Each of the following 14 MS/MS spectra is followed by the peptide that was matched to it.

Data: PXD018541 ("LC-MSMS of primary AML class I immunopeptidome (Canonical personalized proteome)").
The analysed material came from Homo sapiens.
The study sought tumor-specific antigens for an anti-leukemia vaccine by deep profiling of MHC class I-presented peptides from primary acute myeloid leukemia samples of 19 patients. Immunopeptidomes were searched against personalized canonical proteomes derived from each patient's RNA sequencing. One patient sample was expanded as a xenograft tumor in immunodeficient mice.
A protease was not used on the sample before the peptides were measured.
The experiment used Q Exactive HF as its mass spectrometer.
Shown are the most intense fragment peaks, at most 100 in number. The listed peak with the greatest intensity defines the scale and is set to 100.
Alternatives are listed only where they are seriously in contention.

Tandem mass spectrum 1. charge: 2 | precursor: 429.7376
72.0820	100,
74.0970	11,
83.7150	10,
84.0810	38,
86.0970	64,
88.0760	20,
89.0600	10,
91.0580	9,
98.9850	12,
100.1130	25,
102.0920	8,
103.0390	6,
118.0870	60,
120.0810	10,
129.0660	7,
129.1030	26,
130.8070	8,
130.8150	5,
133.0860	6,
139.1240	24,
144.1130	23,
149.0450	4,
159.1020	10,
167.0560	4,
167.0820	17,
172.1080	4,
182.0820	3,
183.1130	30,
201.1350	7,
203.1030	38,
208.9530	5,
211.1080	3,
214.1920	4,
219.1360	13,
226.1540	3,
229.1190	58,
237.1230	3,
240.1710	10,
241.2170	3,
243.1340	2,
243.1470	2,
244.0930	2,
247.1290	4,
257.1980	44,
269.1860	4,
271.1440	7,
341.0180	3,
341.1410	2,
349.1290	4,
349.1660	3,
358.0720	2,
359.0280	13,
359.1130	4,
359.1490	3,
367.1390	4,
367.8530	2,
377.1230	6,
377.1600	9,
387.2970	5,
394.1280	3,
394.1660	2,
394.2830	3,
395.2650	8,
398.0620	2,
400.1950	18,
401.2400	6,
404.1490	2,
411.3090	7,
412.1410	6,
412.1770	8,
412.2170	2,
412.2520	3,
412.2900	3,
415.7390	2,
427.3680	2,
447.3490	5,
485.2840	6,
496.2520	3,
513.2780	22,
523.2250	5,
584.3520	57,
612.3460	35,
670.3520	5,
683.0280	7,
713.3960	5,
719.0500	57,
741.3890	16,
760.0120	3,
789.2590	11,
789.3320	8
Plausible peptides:
1) AGDRLVEV [probable]
Fragment annotation: 118.0870 y1 | 247.1290 y2 | 129.0660 b2 | 244.0930 b3 | 400.1950 b4 | 513.2780 b5 | 612.3460 b6 | 741.3890 b7 | 229.1190 y2-H2O | 496.2520 b5-NH3 | 485.2840 a5 | 584.3520 a6 | 713.3960 a7 | 72.0820 V immonium | 86.0970 L/I immonium

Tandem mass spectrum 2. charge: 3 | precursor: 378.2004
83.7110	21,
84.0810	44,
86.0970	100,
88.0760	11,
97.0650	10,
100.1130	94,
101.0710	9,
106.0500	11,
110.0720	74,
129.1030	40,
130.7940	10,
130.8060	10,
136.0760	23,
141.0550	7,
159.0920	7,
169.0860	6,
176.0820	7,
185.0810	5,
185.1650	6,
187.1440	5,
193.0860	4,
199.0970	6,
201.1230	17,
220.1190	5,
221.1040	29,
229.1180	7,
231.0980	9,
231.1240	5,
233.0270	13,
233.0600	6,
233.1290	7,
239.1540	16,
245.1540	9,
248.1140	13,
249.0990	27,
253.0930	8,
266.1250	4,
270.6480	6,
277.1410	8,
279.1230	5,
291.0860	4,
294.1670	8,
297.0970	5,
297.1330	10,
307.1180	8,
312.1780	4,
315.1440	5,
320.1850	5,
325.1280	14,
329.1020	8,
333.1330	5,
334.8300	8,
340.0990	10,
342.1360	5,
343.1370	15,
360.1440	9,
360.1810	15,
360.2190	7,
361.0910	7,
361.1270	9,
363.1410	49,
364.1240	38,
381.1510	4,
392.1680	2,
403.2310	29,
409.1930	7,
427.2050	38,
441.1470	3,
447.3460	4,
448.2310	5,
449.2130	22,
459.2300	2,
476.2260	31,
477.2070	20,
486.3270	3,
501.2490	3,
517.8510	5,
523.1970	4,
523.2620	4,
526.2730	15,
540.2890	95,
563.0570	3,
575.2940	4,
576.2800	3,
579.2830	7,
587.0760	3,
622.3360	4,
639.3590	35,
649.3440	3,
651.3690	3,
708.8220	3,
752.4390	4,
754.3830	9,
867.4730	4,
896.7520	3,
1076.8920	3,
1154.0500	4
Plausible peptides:
1) QHDIVHRDL [secure]
Source protein: Calcium/calmodulin-dependent protein kinase type II subunit gamma (CAMK2G, Q13555)
Fragment annotation: 403.2310 y3 | 540.2890 y4 | 270.6480 y4++ | 639.3590 y5 | 320.1850 y5++ | 752.4390 y6 | 867.4730 y7 | 266.1250 b2 | 381.1510 b3 | 501.2490 b8++ | 229.1180 y2-H2O | 523.2620 y4-NH3 | 622.3360 y5-NH3 | 248.1140 b2-H2O | 249.0990 b2-NH3 | 363.1410 b3-H2O | 364.1240 b3-NH3 | 476.2260 b4-H2O | 477.2070 b4-NH3 | 575.2940 b5-H2O | 576.2800 b5-NH3 | 101.0710 a1 | 253.0930 internal HD | 294.1670 internal HR | 409.1930 internal HRD | 86.0970 L/I immonium | 110.0720 H immonium

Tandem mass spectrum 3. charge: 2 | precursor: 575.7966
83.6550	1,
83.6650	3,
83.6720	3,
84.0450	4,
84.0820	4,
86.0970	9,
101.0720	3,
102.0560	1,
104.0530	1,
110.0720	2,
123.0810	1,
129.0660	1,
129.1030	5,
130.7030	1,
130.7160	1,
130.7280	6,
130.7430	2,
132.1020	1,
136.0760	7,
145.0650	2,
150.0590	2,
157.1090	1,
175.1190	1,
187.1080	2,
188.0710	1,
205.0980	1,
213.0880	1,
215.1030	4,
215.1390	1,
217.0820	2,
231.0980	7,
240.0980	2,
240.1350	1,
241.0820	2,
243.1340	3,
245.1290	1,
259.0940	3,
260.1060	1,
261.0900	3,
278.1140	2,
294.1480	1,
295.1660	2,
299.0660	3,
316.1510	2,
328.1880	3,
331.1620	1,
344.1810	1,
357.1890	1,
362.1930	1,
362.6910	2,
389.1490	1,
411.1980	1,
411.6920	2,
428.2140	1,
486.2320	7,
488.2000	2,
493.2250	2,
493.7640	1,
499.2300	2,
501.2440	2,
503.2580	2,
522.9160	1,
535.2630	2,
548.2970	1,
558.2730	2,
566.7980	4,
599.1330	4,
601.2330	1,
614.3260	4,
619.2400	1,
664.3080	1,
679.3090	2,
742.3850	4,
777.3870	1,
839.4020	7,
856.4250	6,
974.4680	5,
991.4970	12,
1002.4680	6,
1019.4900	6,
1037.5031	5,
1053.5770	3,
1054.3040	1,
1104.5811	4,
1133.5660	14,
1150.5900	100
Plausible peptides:
1) REAEKQNYL [secure]
Source protein: Troponin I, fast skeletal muscle (TNNI2, P48788)
Fragment annotation: 132.1020 y1 | 295.1660 y2 | 357.1890 b3 | 486.2320 b4 | 614.3260 b5 | 742.3850 b6 | 856.4250 b7 | 1019.4900 b8 | 362.6910 b6-H2O++ | 839.4020 b7-NH3 | 1002.4680 b8-NH3 | 501.2440 b8-H2O++ | 991.4970 a8 | 566.7980 prec-H2O++ | 1150.5900 prec | 84.0450 E-H2O immonium | 84.0820 K-NH3 immonium | 86.0970 L/I immonium | 101.0720 Q immonium | 102.0560 E immonium | 136.0760 Y immonium

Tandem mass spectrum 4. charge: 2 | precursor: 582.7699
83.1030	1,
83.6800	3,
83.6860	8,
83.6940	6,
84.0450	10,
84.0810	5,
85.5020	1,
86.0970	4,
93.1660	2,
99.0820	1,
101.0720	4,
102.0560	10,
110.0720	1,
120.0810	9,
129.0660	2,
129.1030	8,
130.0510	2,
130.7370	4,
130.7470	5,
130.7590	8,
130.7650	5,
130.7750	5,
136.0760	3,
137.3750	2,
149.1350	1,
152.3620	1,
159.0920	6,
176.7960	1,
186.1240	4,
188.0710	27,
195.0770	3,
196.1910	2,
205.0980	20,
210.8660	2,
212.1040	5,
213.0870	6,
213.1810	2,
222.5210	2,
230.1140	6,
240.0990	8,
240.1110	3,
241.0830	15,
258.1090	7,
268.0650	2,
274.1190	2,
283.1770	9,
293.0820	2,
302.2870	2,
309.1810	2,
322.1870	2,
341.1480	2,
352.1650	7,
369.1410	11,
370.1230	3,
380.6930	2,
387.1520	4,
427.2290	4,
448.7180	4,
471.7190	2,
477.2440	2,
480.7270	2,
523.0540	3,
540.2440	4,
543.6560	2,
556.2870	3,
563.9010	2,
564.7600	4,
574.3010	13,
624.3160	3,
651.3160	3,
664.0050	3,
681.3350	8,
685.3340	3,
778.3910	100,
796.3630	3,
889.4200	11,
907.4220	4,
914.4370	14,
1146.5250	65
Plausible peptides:
1) QEEPGKGSFW [secure]
Fragment annotation: 205.0980 y1 | 352.1650 y2 | 624.3160 y5 | 681.3350 y6 | 778.3910 y7 | 258.1090 b2 | 387.1520 b3 | 480.7270 b9++ | 380.6930 y7-H2O++ | 889.4200 y8-H2O | 240.0990 b2-H2O | 241.0830 b2-NH3 | 369.1410 b3-H2O | 370.1230 b3-NH3 | 651.3160 b6-H2O | 471.7190 b9-H2O++ | 101.0720 a1 | 230.1140 a2 | 186.1240 internal GK | 283.1770 internal PGK | 427.2290 internal PGKGS | 574.3010 internal PGKGSF | 84.0450 E-H2O immonium | 84.0810 K-NH3 immonium | 102.0560 E immonium | 120.0810 F immonium | 159.0920 W immonium

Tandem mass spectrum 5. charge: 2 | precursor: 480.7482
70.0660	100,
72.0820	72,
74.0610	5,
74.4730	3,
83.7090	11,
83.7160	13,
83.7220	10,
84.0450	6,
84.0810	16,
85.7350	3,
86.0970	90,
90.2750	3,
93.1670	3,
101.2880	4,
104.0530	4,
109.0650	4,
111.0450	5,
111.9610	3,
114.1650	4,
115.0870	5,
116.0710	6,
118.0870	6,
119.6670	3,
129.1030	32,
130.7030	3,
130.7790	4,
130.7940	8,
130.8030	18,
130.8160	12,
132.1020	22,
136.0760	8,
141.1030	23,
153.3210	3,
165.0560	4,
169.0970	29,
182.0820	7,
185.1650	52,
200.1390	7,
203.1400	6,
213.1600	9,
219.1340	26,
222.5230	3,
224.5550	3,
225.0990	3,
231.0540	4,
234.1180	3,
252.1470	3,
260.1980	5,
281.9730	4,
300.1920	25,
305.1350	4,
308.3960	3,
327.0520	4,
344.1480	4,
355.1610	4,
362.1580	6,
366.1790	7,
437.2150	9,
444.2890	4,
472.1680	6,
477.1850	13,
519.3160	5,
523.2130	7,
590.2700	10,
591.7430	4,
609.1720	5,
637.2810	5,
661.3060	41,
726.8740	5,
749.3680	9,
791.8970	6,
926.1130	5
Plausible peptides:
1) SHHDLAPAL [secure]
Source protein: Nuclear pore complex protein Nup107 (NUP107, P57740)
Fragment annotation: 132.1020 y1 | 203.1400 y2 | 300.1920 y3 | 225.0990 b2 | 362.1580 b3 | 477.1850 b4 | 590.2700 b5 | 661.3060 b6 | 344.1480 b3-H2O | 366.1790 internal HDL | 437.2150 internal HDLA | 70.0660 P immonium | 86.0970 L/I immonium

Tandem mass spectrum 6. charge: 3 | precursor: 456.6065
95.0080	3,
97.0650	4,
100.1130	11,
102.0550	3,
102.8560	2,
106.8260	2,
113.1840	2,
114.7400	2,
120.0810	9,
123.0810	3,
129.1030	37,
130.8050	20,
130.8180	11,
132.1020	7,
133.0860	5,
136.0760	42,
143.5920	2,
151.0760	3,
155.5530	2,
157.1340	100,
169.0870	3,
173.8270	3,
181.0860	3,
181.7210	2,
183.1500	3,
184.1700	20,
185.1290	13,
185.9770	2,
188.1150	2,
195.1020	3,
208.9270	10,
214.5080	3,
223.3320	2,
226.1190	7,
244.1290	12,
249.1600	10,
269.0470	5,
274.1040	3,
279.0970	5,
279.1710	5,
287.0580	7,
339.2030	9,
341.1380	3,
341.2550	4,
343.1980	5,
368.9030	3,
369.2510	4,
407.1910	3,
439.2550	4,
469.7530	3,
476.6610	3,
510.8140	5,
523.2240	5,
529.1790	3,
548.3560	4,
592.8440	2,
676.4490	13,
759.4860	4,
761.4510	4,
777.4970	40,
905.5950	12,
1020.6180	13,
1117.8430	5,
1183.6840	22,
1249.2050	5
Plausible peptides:
1) ALYDKTKRIFL [secure]
Source protein: DNA nucleotidylexotransferase (DNTT, P04053)
Fragment annotation: 132.1020 y1 | 279.1710 y2 | 548.3560 y4 | 676.4490 y5 | 777.4970 y6 | 905.5950 y7 | 1020.6180 y8 | 510.8140 y8++ | 1183.6840 y9 | 185.1290 b2 | 759.4860 y6-H2O | 157.1340 a2 | 244.1290 internal DK | 279.0970 internal YD | 407.1910 internal YDK | 120.0810 F immonium | 136.0760 Y immonium

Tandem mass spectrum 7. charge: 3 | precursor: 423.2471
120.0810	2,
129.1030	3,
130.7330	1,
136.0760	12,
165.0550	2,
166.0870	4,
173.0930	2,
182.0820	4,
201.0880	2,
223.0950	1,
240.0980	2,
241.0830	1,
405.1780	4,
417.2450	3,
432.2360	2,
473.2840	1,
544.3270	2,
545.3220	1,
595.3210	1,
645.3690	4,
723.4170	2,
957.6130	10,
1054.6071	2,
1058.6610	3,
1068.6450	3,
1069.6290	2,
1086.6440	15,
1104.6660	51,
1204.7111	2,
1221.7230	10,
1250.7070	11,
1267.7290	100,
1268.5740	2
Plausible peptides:
1) GRAFLKRKEY [secure]
Source protein: NEDD8 ultimate buster 1 (NUB1, Q9Y5A7)
Fragment annotation: 182.0820 y1 | 595.3210 y4 | 723.4170 y5 | 1054.6071 y8 | 432.2360 b4 | 545.3220 b5 | 957.6130 b8 | 1068.6450 b9-H2O | 1069.6290 b9-NH3 | 417.2450 prec-H2O+++ | 1267.7290 prec | 120.0810 F immonium | 136.0760 Y immonium

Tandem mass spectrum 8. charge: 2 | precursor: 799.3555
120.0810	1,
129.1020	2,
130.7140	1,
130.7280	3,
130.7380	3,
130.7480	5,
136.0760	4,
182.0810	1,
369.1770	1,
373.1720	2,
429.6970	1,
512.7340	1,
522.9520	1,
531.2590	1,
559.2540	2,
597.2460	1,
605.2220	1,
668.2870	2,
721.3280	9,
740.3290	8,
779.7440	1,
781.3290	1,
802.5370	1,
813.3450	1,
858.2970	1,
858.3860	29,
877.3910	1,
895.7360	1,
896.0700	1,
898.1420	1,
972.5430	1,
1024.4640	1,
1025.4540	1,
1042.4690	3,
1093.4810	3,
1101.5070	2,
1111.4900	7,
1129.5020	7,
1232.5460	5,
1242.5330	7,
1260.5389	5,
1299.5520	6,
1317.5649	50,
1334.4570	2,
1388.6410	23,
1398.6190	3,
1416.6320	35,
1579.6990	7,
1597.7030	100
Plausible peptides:
1) SSFRQDHPSSMGVY [secure]
Source protein: RNA-binding protein EWS (EWSR1, Q01844)
Fragment annotation: 182.0810 y1 | 740.3290 y7 | 877.3910 y8 | 721.3280 b6 | 858.3860 b7 | 429.6970 b7++ | 1042.4690 b9 | 1129.5020 b10 | 1260.5389 b11 | 1317.5649 b12 | 1416.6320 b13 | 1024.4640 b9-H2O | 512.7340 b9-H2O++ | 1111.4900 b10-H2O | 1242.5330 b11-H2O | 1299.5520 b12-H2O | 1398.6190 b13-H2O | 1101.5070 a10 | 1232.5460 a11 | 1388.6410 a13 | 1597.7030 prec | 559.2540 internal PSSMGV | 120.0810 F immonium | 136.0760 Y immonium

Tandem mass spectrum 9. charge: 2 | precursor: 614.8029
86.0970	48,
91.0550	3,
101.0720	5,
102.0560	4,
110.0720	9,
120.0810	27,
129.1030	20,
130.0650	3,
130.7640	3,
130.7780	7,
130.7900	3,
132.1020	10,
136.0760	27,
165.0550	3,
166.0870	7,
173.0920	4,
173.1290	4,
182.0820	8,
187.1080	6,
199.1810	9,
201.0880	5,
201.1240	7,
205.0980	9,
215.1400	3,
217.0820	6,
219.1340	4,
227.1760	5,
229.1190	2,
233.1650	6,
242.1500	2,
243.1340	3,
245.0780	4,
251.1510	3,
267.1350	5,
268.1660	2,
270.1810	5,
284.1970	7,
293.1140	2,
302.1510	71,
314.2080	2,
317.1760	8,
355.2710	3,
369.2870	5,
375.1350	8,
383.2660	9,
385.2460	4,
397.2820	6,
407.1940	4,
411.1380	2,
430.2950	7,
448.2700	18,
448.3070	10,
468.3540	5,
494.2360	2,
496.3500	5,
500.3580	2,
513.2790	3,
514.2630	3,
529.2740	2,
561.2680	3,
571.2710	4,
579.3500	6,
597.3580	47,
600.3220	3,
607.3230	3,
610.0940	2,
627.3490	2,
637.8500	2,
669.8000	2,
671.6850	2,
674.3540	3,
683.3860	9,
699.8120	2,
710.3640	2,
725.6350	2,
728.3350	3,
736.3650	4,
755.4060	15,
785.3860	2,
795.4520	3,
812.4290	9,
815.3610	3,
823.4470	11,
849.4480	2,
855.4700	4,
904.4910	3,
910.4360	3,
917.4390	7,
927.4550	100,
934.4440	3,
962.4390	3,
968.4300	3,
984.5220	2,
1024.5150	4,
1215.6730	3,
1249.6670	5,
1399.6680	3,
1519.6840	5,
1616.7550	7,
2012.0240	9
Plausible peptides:
1) DELRLQGDPW [secure]
Source protein: Up-regulator of cell proliferation (URGCP, Q8TCY9)
Fragment annotation: 205.0980 y1 | 302.1510 y2 | 984.5220 y8 | 245.0780 b2 | 514.2630 b4 | 627.3490 b5 | 755.4060 b6 | 812.4290 b7 | 927.4550 b8 | 1024.5150 b9 | 910.4360 b8-NH3 | 217.0820 a2 | 86.0970 L/I immonium | 101.0720 Q immonium | 102.0560 E immonium

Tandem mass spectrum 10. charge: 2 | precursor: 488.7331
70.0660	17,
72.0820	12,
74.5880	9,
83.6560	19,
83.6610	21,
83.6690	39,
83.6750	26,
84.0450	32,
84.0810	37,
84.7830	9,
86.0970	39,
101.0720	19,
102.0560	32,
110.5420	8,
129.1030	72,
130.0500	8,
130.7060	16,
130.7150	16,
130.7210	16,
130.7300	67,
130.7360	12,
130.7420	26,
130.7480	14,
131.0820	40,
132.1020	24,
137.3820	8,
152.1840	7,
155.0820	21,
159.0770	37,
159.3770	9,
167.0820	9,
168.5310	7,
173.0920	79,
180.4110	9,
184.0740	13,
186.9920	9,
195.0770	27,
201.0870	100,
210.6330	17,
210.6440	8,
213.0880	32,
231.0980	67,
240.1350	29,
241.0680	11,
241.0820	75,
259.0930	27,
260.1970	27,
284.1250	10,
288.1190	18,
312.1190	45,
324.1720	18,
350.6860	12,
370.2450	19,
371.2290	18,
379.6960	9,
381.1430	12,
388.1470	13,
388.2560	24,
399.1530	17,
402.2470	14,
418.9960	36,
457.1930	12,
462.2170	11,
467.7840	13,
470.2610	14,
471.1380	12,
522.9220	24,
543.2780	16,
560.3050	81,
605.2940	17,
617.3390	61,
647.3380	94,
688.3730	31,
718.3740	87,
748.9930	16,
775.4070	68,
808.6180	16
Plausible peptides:
1) EEASGDQKL [secure]
Source protein: RE1-silencing transcription factor (REST, Q13127)
Fragment annotation: 132.1020 y1 | 260.1970 y2 | 388.2560 y3 | 560.3050 y5 | 647.3380 y6 | 324.1720 y6++ | 718.3740 y7 | 259.0930 b2 | 370.2450 y3-H2O | 371.2290 y3-NH3 | 543.2780 y5-NH3 | 350.6860 y7-H2O++ | 241.0820 b2-H2O | 312.1190 b3-H2O | 399.1530 b4-H2O | 102.0560 a1 | 231.0980 a2 | 288.1190 internal EAS | 388.1470 internal SGDQ | 84.0450 E-H2O immonium | 84.0810 K-NH3 immonium | 86.0970 L/I immonium | 101.0720 Q immonium

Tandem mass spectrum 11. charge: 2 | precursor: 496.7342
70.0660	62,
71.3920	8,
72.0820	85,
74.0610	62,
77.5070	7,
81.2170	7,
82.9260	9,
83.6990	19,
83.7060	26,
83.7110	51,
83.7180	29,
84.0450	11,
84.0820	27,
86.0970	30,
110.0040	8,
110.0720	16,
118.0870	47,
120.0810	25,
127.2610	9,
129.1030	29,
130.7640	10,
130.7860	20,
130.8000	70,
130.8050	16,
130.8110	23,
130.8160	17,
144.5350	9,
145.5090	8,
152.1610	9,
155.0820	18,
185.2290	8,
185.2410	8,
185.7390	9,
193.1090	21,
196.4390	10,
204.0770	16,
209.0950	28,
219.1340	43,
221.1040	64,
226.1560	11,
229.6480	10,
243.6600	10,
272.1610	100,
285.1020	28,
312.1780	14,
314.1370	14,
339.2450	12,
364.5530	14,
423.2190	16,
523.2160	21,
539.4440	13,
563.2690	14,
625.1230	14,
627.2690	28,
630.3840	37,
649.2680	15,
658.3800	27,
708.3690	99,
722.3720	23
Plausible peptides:
1) M(ox)HARDFTV [secure]
Fragment annotation: 118.0870 y1 | 219.1340 y2 | 708.3690 y6 | 423.2190 y7++ | 285.1020 b2 | 627.2690 b5 | 314.1370 b5++ | 221.1040 b2-CH4SO | 563.2690 b5-CH4SO | 72.0820 V immonium | 74.0610 T immonium | 110.0720 H immonium | 120.0810 F immonium

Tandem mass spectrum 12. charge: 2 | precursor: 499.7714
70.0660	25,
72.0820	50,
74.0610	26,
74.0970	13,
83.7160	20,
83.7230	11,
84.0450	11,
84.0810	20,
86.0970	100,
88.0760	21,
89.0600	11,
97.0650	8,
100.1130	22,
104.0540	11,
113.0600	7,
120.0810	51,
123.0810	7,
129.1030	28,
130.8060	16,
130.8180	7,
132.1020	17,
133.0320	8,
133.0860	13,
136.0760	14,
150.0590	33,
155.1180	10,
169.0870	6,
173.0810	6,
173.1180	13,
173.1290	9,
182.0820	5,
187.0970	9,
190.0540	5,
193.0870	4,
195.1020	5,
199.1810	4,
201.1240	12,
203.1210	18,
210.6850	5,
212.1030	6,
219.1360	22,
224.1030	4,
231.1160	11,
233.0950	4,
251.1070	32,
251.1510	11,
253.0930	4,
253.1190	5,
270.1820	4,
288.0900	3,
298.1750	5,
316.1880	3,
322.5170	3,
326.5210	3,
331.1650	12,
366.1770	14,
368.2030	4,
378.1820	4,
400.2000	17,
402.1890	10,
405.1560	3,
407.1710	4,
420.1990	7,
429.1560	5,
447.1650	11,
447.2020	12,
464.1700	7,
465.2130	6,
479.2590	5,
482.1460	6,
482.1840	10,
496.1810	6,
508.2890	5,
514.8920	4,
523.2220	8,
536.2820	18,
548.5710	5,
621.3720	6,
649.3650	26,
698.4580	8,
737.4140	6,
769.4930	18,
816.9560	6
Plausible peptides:
1) LHDIGIVTM [secure]
Source protein: Adenosine deaminase 2 (ADA2, Q9NZK5)
Fragment annotation: 150.0590 y1 | 251.1070 y2 | 251.1510 b2 | 366.1770 b3 | 479.2590 b4 | 536.2820 b5 | 649.3650 b6 | 233.0950 y2-H2O | 316.1880 b6-H2O++ | 508.2890 a5 | 621.3720 a6 | 270.1820 internal GIV | 72.0820 V immonium | 74.0610 T immonium | 86.0970 L/I immonium | 104.0540 M immonium

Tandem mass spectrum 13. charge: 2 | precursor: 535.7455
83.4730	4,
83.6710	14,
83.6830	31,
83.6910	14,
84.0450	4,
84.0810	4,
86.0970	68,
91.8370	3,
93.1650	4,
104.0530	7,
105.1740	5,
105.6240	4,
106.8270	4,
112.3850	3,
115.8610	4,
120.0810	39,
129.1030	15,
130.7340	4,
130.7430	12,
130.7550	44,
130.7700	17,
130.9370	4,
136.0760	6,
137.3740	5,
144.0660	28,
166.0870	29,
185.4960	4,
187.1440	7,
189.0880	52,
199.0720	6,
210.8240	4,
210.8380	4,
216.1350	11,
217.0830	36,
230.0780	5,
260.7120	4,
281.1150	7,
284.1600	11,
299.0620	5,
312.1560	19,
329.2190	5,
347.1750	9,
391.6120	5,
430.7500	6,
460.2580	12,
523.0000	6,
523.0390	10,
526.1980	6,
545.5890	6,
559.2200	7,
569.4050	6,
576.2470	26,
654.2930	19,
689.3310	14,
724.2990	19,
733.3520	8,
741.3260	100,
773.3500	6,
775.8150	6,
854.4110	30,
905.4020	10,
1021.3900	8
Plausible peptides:
1) DTISKMNDF [secure]
Source protein: Gamma-interferon-inducible protein 16 (IFI16, Q16666)
Fragment annotation: 166.0870 y1 | 281.1150 y2 | 526.1980 y4 | 654.2930 y5 | 741.3260 y6 | 854.4110 y7 | 217.0830 b2 | 905.4020 b8 | 724.2990 y6-NH3 | 199.0720 b2-H2O | 312.1560 b3-H2O | 773.3500 b7-NH3 | 189.0880 a2 | 216.1350 internal SK | 230.0780 internal ND | 329.2190 internal ISK | 347.1750 internal SKM | 460.2580 internal ISKM | 84.0810 K-NH3 immonium | 86.0970 L/I immonium | 104.0530 M immonium | 120.0810 F immonium

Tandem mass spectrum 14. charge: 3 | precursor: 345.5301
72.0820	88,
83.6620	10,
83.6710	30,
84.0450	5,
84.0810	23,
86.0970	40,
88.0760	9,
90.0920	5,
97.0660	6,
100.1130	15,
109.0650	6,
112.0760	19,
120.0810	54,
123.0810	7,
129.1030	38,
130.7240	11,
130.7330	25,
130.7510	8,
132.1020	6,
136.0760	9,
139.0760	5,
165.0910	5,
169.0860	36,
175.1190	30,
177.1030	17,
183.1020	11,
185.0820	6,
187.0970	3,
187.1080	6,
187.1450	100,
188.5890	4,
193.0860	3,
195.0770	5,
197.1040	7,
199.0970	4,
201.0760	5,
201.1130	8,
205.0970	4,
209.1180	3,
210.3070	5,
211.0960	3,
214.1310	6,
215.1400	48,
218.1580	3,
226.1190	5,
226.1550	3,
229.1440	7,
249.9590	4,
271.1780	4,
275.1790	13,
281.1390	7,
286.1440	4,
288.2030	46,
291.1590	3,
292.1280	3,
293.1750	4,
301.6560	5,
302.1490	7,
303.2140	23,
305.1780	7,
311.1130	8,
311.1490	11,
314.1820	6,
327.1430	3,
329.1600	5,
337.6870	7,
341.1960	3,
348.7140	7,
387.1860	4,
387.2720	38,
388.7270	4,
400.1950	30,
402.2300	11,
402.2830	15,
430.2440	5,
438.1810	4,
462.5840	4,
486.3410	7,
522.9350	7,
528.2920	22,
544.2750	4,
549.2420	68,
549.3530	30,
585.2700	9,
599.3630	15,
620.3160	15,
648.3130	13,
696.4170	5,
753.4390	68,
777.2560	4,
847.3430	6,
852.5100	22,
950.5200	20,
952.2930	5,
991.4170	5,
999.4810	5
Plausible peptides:
1) GRYGDVVLR [secure]
Source protein: Transferrin receptor protein 2 (TFR2, Q9UP52)
Fragment annotation: 175.1190 y1 | 288.2030 y2 | 387.2720 y3 | 486.3410 y4 | 214.1310 b2 | 549.2420 b5 | 648.3130 b6 | 271.1780 y2-NH3 | 197.1040 b2-NH3 | 620.3160 a6 | 72.0820 V immonium | 86.0970 L/I immonium | 136.0760 Y immonium